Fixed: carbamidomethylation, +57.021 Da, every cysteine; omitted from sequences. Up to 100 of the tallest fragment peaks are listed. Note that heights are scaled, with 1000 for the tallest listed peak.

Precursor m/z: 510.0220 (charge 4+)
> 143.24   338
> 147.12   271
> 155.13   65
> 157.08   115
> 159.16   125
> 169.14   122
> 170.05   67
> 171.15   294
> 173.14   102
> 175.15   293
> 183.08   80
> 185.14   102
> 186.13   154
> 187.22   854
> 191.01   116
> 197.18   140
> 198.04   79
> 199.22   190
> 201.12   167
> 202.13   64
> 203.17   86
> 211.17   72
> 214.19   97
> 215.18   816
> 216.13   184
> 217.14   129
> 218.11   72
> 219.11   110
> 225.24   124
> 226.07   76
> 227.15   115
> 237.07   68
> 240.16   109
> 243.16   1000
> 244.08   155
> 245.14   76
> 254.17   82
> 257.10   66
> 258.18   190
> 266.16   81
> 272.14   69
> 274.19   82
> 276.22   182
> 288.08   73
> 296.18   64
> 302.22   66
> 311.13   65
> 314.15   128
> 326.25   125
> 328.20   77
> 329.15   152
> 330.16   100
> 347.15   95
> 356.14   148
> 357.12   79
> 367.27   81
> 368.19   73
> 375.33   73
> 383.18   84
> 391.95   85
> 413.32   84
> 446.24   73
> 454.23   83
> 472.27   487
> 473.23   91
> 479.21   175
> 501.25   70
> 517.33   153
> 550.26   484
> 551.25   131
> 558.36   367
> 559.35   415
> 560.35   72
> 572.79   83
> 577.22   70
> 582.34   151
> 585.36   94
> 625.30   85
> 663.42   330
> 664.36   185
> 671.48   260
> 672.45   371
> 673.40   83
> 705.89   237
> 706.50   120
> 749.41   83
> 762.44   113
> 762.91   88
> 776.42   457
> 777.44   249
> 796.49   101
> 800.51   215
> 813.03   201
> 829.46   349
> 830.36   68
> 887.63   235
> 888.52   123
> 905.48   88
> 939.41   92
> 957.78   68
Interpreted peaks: y1 +K (147.12), y2 +E (276.22), y3 +V (375.33), y4 +P (472.27), y5 +L (585.36), y7 +PF (829.46), y12^2 (705.89), y13^2 +L (762.44), y14^2 +T (813.03), b3 +GGQ (243.16), b4 +A (314.15), b5 +V (413.32), y4-H2O (454.23), b4-H2O (296.18), a3 (215.18), y4 13C (473.23), y7 13C (830.36)
Best match: GGQAVTLSNDHKPFLPVEK
Conf.: 99%
Molecular formula: C91H145N25O28; Intensity explained: 26%; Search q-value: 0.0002; Source protein: PPM-type phosphatase domain-containing protein (AB1Y20_010151, A0AB34K2U0); Observed mass: 2036.059 Da

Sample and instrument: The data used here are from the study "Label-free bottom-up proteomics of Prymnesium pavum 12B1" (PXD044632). The sample was taken from Prymnesium parvum. Digestion enzyme: trypsin. The peptide ions were fragmented by HCD; the mass spectrometer was Orbitrap Fusion. Fragment masses are of low resolution, good to about 0.5 m/z.